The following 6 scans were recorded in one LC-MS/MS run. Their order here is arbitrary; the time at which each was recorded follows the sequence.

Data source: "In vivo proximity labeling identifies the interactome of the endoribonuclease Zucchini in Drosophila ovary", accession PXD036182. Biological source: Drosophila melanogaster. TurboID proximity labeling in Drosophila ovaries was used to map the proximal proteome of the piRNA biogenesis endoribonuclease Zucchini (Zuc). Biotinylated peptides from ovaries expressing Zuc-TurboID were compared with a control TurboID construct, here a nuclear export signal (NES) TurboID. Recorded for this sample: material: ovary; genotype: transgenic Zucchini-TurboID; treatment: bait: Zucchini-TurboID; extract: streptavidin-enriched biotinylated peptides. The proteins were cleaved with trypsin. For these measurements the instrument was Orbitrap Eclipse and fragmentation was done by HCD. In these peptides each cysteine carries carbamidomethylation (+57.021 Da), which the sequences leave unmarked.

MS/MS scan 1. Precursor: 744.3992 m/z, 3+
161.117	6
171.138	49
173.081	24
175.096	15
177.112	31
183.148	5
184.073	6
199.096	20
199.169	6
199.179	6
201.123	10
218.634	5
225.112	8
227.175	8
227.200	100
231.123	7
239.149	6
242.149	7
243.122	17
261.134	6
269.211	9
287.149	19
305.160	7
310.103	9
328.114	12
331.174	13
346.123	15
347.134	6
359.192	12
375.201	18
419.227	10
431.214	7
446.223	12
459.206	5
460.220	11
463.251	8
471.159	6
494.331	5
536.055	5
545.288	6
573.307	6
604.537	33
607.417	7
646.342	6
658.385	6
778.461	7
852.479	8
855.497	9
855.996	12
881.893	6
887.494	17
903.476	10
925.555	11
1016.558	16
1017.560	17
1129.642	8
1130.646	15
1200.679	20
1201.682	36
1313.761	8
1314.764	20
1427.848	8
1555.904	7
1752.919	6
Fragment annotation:
  1200.679 y11
  1017.560 y9 isotope
  1016.558 y9
  346.123 b3
  359.192 y3
  328.114 b3-H2O
  446.223 y4
  903.476 y8
  1313.761 y12
  1129.642 y10
  431.214 a4
  646.342 y6
  545.288 y5
  459.206 b4
Best candidate: (+42.01)-TSDIAM(+15.99)QLIAILEKTVSPDK
ID confidence: very strong, 99%
Eluted at 105.5 min

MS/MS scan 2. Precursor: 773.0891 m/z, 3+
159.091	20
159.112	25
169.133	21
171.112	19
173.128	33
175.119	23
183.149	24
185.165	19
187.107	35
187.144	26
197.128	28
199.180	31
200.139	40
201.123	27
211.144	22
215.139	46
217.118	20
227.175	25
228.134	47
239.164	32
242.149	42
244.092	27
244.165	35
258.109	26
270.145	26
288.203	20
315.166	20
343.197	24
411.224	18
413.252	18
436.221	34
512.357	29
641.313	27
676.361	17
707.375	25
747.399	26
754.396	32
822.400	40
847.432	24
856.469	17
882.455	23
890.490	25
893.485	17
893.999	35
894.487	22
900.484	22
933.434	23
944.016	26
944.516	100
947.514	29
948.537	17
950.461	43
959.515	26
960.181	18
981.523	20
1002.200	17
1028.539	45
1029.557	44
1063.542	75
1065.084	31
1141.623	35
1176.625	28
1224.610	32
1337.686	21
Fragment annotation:
  1063.542 y10
  228.134 internal GIG
  215.139 b2
  1028.539 b9
  950.461 y9
  822.400 y8
  1141.623 b10
  436.221 y4
  197.128 b2-H2O
  1176.625 y11
  944.016 y17++
  187.144 a2
  707.375 y7
  933.434 y9-NH3
  900.484 b8
  856.469 b15++
Best candidate: ITTDKPLMQLIIQDTGIGMTK
ID confidence: very strong, 99%
Eluted at 66.3 min

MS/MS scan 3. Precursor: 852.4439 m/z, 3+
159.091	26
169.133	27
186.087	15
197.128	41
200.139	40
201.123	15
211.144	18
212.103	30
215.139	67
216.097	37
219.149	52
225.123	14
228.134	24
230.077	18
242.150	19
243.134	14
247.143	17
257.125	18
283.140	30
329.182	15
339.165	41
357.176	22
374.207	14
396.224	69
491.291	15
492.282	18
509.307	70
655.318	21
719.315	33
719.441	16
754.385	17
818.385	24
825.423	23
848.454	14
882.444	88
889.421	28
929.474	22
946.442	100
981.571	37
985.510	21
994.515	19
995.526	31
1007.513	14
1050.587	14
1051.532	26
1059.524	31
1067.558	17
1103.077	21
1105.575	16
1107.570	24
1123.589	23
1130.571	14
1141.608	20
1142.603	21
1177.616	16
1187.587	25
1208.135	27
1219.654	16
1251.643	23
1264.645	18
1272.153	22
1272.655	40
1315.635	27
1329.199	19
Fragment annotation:
  946.442 y8
  882.444 y8-CH4SO
  509.307 b5
  396.224 b4
  981.571 b9
  719.315 y5
  995.526 y9-CH4SO
  1059.524 y9
  212.103 b2
  283.140 b3
  889.421 y7
  1315.635 y13
  1187.587 y11
  818.385 y6
  228.134 internal VGA
  1251.643 y13-CH4SO
  1123.589 b10-H2O
  825.423 y7-CH4SO
  1142.603 b10 isotope
  655.318 y5-CH4SO
  1141.608 b10
  242.150 internal GAI
  492.282 b5-NH3
  257.125 internal GAGA
  754.385 y6-CH4SO
  719.441 b7
  186.087 internal GAG
  1130.571 y10
  374.207 internal PLY
Best candidate: NPALIPLYVCVGAGAIGAVYYM(+15.99)AR
ID confidence: very strong, 99%
Eluted at 71.7 min

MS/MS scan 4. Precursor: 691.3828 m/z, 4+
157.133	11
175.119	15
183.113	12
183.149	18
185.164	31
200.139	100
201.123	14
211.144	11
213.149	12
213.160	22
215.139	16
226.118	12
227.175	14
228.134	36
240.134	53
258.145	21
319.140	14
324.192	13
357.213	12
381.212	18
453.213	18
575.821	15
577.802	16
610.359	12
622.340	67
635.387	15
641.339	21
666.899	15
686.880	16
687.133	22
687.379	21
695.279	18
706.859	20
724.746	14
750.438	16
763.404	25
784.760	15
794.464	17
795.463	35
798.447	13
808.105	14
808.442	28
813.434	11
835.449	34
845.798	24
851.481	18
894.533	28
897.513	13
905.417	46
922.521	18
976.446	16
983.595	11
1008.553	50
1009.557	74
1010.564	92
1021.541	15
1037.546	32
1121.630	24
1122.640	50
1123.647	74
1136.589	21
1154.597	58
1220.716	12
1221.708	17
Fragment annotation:
  200.139 a2
  622.340 y5
  1008.553 b10-NH3
  228.134 b2
  1037.546 y9
  808.442 y22+++ isotope
  763.404 y13++
  845.798 y23+++
  1121.630 b11-NH3
  687.133 prec-NH3++++
  687.379 prec-NH3++++ isotope
  641.339 y11++
  706.859 y12++
  851.481 y7
  922.521 y8
  750.438 y6
  686.880 prec-H2O++++
  175.119 y1
  575.821 y10++
  666.899 b13-H2O++
  784.760 b22+++
  808.105 y22+++
  324.192 b3-NH3
  610.359 b12-H2O++
Best candidate: QVIAVARTADLVLMMLDATKPNVHR
ID confidence: very strong, 99%
Eluted at 79.5 min

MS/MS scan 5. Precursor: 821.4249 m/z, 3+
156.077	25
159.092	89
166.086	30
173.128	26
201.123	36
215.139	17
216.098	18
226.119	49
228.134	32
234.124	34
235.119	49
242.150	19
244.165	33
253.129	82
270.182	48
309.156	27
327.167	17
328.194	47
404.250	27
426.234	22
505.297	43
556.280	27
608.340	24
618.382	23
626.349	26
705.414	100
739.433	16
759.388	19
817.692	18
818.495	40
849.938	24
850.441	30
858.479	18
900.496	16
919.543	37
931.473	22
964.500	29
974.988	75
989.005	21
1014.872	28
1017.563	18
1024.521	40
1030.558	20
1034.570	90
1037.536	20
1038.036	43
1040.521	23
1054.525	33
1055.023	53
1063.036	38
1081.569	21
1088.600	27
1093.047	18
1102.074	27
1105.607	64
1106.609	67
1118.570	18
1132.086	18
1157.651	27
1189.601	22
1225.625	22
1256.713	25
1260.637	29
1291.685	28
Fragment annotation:
  705.414 y7
  1034.570 y10
  159.092 imm. W
  1106.609 y11 isotope
  1105.607 y11
  270.182 a3
  505.297 y5
  818.495 y8
  919.543 y9
  201.123 b2
  1291.685 y12
  404.250 y4
  309.156 internal PQT-H2O
  626.349 b6
  173.128 a2
  608.340 b6-H2O
  618.382 y6
  426.234 b4
  216.098 internal GSA
  327.167 internal PQT
  739.433 b7
Best candidate: LSPQTVLGSAGCWADTLSLTGSIK
ID confidence: very strong, 99%
Eluted at 67.1 min

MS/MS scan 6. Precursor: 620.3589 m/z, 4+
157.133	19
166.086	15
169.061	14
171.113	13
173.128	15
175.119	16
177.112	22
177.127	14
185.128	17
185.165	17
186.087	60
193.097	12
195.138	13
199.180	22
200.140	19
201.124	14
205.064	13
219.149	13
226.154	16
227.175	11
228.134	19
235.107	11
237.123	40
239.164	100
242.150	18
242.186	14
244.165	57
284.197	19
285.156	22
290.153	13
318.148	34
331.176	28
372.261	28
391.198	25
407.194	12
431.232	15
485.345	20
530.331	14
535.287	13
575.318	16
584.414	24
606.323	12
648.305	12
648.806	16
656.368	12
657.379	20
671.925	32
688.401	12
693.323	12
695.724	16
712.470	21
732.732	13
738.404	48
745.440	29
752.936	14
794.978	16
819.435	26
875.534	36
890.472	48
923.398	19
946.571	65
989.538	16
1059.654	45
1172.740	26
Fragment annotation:
  946.571 y8
  186.087 b2
  244.165 y2
  890.472 b9
  1059.654 y9
  875.534 y7
  318.148 internal AVM(+15.99)
  671.925 y12++
  745.440 y13++
  372.261 y3
  1172.740 y10
  819.435 b8
  391.198 internal YQV
  584.414 y5
  199.180 internal LL-CO
  285.156 b3
  712.470 y6
  485.345 y4
  228.134 internal QV
  284.197 y5-NH3++
  200.140 internal AK
  157.133 internal IA-CO
  185.128 internal IA
  794.978 y14++
  989.538 b10
  226.154 y2-H2O
  431.232 internal M(+15.99)GLL
  242.186 internal LK
  169.061 b2-NH3
  530.331 y9++
  171.113 internal VA
  205.064 internal M(+15.99)G
  656.368 b7
  407.194 internal ATYA
  227.175 internal LL
  235.107 internal YA
Best candidate: ANVAKATYAVM(+15.99)GLLIAYQVLKPK
ID confidence: very strong, 99%
Eluted at 67.8 min